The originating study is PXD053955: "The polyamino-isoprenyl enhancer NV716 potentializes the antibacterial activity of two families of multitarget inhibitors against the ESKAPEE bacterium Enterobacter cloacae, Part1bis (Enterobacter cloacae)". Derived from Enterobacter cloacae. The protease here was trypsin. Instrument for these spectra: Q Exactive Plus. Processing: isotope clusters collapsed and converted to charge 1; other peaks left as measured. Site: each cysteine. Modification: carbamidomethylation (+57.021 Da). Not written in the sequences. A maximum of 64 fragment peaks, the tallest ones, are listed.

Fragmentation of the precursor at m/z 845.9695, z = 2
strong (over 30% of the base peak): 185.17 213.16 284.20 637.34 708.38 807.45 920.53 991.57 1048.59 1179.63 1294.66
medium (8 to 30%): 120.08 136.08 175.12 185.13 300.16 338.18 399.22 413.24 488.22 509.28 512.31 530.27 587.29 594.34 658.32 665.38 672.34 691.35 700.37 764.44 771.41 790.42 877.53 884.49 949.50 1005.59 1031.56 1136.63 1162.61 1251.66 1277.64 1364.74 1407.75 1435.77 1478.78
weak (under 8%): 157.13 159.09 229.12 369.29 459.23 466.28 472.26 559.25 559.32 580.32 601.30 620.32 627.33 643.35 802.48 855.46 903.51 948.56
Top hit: VLALDMGALVAGAK[+43.0058]YR
Match confidence: strong, 90%
Other possibilities: none
Formula: C75H127N21O21S
Precursor mass error: +0.5 ppm
Bonds covered: 14 of 15
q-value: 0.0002
Order taken from the database: V1-L2
Ions assigned:
y10: 1048.59
y6: 708.38
y7: 807.45
y12: 1294.66
b2: 213.16
b3: 284.20
y8: 920.53
y5: 637.34
y11: 1179.63
a2: 185.17
y9: 991.57
internal-ALD: 300.16
b8: 771.41
y1: 175.12
y14: 1478.78
y13: 1407.75
y12-NH3: 1277.64
b5: 512.31
y10-NH3: 1031.56
internal-LA: 185.13
internal-LALD: 413.24
y3: 509.28
b7: 700.37
Imm-Y: 136.08
y7-NH3: 790.42
y6-NH3: 691.35
y2: 338.18
y11-NH3: 1162.61
b9: 884.49
y4: 580.32
internal-LA-CO: 157.13
b6: 643.35
y8-NH3: 903.51
internal-LD: 229.12
y5-NH3: 620.32